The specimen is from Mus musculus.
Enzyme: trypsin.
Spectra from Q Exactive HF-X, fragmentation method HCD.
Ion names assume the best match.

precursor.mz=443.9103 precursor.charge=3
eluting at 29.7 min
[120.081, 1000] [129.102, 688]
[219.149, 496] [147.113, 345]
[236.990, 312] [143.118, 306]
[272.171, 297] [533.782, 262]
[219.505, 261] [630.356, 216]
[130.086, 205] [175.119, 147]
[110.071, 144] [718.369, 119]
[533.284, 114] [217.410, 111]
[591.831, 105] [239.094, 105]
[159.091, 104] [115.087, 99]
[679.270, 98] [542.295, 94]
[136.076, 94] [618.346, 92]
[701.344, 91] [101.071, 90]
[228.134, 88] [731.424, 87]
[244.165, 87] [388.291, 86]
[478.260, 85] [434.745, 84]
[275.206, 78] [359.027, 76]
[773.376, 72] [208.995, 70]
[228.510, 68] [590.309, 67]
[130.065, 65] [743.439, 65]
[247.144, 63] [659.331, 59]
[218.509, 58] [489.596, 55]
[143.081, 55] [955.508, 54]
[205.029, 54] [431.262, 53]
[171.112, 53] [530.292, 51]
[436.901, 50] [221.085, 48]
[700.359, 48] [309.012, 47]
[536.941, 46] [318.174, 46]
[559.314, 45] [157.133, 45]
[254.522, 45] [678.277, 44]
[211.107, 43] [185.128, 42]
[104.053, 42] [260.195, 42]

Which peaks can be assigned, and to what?
147.11 [y1 +K], 275.21 [y2 +K], 388.29 [y3 +L], 618.35 [y5 +DD], 731.42 [y6 +L], 434.75 [y7++ +H], 955.51 [y8 +S], 478.26 [y8++], 542.30 [y9++ +Q], 591.83 [y10++ +V], 247.14 [b2 +FV], 129.10 [y1-H2O], 130.09 [y1-NH3], 533.28 [y9-H2O++], 533.78 [y9-NH3++], 219.15 [a2], 228.13 [internal VQ], 101.07 [Q immonium], 110.07 [H immonium], 120.08 [F immonium]

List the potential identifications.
{"FVQSHLDDLKK": "secure, 99%"}

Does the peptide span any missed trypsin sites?
The chain stayed uncut after K10, which makes 1.

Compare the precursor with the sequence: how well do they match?
m/z (calc) = 443.9102; error = +0.2 ppm.

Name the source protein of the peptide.
RRP12-like protein (Rrp12, Q6P5B0), residues 810 to 820.